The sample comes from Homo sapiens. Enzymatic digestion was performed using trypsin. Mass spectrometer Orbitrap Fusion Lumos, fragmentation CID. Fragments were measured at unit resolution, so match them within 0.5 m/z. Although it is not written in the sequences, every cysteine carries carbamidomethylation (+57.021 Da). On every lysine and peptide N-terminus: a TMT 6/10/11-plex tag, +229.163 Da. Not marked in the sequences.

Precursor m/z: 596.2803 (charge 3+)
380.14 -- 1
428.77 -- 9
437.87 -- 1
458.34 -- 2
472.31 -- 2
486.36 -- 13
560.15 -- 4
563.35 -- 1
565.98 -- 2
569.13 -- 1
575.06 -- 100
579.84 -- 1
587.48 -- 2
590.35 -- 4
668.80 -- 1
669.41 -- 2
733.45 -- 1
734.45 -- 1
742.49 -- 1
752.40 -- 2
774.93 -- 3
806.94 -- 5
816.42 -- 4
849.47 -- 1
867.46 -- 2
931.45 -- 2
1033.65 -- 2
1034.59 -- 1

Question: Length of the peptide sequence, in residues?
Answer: 12 residues.

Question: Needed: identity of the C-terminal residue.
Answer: Arginine (R)

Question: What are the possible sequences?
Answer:
1. RPEEDDM[Oxidation]AFFER, 99%

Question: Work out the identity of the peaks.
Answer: 816.42 is y6; 428.77 is b5^2; 486.36 is b6^2; 560.15 is b7^2; 806.94 is b11^2; 590.35 is parent-18^3

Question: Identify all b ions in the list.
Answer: b5, b6, b7 and b11.

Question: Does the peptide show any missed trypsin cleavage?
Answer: Missed sites: 0.

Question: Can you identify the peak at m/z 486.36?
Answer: m/z 486.36, ion b6^2, the first 6 residues (RPEEDD), charge 2+.